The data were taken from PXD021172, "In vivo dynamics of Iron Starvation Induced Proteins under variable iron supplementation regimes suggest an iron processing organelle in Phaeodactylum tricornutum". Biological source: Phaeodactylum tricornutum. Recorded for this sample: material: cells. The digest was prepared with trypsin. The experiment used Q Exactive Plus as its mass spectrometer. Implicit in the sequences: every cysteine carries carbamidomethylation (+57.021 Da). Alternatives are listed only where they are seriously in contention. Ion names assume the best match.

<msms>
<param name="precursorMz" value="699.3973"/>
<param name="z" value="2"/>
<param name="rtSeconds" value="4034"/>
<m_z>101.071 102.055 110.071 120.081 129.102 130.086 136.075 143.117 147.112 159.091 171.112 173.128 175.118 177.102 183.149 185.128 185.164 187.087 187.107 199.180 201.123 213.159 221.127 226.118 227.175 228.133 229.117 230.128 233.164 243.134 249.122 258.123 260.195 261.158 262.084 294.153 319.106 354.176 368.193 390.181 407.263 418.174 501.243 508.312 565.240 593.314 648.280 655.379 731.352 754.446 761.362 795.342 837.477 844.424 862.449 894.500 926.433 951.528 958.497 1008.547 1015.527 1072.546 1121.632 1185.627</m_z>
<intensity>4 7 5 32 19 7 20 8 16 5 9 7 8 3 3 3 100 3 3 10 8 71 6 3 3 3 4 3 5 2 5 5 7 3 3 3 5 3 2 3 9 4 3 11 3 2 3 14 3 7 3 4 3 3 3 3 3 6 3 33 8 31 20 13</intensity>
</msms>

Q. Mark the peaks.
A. 120.08 = Imm-F; 129.10 = y(1)-H2O+; 130.09 = y(1)-NH3+; 143.12 = int(IG-CO); 147.11 = y(1)+; 171.11 = int(IG); 185.16 = a(2)+; 199.18 = int(II-CO); 213.16 = b(2)+; 221.13 = int(FT-CO); 227.18 = int(II); 228.13 = int(IGG); 233.16 = int(FL-CO); 249.12 = int(FT); 260.20 = y(2)+; 261.16 = int(FL); 262.08 = int(GGM[+15.9949]); 319.11 = int(GGGM[+15.9949]); 407.26 = y(3)+; 508.31 = y(4)+; 593.31 = y(11)++; 655.38 = y(5)+; 754.45 = y(6)+; 894.50 = y(8)-CH4SO+; 951.53 = y(9)-CH4SO+; 958.50 = y(8)+; 1008.55 = y(10)-CH4SO+; 1015.53 = y(9)+; 1072.55 = y(10)+; 1121.63 = y(11)-CH4SO+; 1185.63 = y(11)+

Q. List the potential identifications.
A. VIIGGGM[+15.9949]VFTFLK
Certainty: 99%

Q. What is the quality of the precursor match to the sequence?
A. The error is +0.9 ppm relative to the theoretical m/z of 699.3967.

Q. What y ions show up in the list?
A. y1, y2, y3, y4, y5, y6, y8, y9, y10 and y11.